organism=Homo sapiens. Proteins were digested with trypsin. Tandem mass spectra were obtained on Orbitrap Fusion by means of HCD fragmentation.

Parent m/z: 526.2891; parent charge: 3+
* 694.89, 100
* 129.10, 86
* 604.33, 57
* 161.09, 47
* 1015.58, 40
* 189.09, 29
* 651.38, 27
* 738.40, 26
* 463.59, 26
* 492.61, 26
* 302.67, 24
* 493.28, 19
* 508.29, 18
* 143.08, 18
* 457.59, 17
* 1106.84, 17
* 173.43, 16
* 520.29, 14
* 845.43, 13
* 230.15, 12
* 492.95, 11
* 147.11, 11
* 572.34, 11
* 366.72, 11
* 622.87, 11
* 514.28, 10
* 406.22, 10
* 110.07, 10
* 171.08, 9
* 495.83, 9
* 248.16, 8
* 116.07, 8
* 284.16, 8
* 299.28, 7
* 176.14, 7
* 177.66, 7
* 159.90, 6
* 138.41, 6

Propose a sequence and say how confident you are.
TSSGTKPSVKPTSATK (0.99)

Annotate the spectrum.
{"116.07": "y(2)-NH3++", "129.10": "y(1)-H2O", "147.11": "y(1)", "161.09": "a(2)", "171.08": "b(2)-H2O", "189.09": "b(2)", "230.15": "y(2)-H2O", "248.16": "y(2)", "284.16": "internal-PSV", "302.67": "y(6)++", "366.72": "y(7)++", "406.22": "y(4)", "463.59": "y(14)+++", "492.61": "y(15)+++", "508.29": "y(10)++", "520.29": "prec-H2O+++", "572.34": "y(11)++", "604.33": "y(6)", "622.87": "y(12)++", "651.38": "y(13)++", "694.89": "y(14)++", "738.40": "y(15)++", "845.43": "b(9)", "1015.58": "y(10)"}